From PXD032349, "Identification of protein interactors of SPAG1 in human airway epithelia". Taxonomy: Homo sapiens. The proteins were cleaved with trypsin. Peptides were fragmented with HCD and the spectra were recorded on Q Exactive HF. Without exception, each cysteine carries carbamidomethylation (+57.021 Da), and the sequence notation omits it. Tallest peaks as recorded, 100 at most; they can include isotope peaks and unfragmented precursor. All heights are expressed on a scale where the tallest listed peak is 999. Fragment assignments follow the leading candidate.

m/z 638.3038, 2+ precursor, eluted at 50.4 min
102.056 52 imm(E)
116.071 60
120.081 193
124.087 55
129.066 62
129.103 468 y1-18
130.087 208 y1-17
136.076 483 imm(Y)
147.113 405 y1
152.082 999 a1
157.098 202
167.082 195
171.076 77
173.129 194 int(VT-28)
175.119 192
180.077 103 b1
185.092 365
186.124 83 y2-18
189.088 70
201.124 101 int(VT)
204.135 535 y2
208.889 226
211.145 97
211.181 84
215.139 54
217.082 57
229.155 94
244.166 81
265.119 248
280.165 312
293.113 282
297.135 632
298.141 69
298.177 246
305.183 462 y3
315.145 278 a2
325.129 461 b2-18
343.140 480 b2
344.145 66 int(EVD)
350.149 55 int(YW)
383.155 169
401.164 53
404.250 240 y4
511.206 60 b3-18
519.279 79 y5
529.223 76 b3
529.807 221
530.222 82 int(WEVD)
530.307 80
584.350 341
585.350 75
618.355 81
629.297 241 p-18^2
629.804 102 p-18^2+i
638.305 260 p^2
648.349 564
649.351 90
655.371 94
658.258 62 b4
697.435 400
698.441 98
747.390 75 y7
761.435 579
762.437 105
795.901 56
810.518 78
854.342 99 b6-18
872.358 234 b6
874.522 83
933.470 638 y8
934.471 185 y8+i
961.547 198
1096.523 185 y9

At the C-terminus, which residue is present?
Lysine [K].

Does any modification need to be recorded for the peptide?
Yes. On the peptide: acetylation on the N-terminus.

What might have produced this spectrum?
[+42.0106]-HYWEVDVTGK (0.90)

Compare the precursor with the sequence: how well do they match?
With a calculated m/z of 638.3039, the error comes to -0.1 ppm.

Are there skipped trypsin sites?
There are none.

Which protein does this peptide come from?
E3 ubiquitin-protein ligase TRIM21 (TRIM21, P19474), residues 342 to 351.

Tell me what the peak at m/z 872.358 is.
Ion: b6. m/z: 872.358. Corresponds to the first 6 residues (HYWEVD), charge 1+.